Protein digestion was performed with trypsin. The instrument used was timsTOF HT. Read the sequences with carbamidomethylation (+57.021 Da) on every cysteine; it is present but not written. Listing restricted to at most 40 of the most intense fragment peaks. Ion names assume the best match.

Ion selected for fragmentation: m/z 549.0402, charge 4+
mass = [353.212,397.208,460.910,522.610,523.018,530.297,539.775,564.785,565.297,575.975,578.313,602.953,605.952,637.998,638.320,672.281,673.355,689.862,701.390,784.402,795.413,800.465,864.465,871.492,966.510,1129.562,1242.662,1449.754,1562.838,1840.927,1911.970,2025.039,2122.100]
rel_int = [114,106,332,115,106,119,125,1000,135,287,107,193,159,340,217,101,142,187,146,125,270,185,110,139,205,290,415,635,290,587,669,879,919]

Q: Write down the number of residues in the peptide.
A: A total of 19 residues.

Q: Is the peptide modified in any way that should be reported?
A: No modifications to list.

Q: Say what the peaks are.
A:
- 564.785: y9²⁺
- 689.862: y11²⁺
- 1449.754: y12
- 1562.838: y13
- 575.975: y14³⁺
- 1840.927: y15
- 1911.970: y16
- 637.998: y16³⁺
- 2025.039: y17
- 2122.100: y18
- 397.208: int(PLAD)
- 673.355: int(PLADYL)

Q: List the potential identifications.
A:
1) APLADYLAHLPLAEEERER [0.99]

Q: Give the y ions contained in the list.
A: y9, y11, y12, y13, y14, y15, y16, y17 and y18.

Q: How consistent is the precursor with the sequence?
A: theoretical_mz=549.0379; error=+4.1 ppm.

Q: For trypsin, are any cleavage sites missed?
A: 1 in total, after R17.